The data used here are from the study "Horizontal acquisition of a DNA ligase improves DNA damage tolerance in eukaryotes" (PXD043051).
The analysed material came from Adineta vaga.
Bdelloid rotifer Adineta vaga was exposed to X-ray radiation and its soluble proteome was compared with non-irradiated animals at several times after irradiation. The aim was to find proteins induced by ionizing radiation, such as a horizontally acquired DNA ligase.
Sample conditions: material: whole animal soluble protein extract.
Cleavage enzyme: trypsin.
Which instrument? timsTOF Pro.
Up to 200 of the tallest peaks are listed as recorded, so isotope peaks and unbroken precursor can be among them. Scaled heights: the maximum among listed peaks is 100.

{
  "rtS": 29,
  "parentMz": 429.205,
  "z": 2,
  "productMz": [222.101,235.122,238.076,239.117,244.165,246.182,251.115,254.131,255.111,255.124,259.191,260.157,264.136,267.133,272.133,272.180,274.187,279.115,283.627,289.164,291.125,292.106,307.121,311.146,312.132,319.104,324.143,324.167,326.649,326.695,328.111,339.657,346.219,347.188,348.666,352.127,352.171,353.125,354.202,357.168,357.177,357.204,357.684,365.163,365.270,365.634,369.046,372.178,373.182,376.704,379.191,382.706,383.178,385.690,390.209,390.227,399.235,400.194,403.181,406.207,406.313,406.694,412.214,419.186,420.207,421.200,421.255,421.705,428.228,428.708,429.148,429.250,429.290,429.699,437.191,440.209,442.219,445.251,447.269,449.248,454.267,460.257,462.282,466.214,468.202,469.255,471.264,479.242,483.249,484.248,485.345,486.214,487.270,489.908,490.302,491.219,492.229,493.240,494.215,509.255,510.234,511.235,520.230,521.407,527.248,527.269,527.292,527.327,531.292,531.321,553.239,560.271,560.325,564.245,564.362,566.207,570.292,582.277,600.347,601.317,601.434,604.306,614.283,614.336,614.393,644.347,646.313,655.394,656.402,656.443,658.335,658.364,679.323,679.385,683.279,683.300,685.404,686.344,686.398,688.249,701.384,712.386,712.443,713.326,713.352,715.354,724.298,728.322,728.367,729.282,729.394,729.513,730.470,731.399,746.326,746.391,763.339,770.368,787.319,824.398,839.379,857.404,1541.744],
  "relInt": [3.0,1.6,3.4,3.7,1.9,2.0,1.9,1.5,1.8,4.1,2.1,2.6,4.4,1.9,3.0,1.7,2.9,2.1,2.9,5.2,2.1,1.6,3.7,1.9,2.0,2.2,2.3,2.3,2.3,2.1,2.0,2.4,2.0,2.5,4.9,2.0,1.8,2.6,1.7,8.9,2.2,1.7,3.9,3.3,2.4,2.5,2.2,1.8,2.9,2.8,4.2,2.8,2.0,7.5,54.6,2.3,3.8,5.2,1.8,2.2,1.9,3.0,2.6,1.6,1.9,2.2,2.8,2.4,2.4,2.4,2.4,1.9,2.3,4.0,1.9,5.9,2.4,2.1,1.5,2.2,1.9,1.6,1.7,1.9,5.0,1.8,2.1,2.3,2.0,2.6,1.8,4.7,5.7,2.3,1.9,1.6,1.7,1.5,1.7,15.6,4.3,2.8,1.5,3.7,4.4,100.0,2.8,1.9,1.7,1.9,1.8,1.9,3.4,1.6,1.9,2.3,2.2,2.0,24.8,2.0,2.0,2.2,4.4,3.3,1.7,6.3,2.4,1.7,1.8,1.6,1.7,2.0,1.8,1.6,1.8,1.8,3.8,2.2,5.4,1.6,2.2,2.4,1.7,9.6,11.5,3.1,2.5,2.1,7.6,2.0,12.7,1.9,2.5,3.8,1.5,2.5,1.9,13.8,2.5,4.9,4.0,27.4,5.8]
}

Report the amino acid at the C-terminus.
Arginine, i.e. R.

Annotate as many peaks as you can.
y2 = 289.164 | y3 = 390.209 | y4 = 527.269 | y4++ = 264.136 | y5 = 713.352 | y5++ = 357.177 | y6 = 770.368 | y6++ = 385.690 | b4 = 468.202 | b6 = 683.300 | y2-NH3 = 272.133 | y3-NH3 = 373.182 | y4-H2O = 509.255 | y4-NH3 = 510.234 | y5-NH3++ = 348.666 | precursor-H2O++ = 420.207 | precursor = 857.404 | y4-NH3 13C = 511.235

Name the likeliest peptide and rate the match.
SGWHTNR
Probability: 0.98

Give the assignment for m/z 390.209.
The peak at m/z 390.209 comes from y3, that is, the last 3 residues (TNR), charge 1+.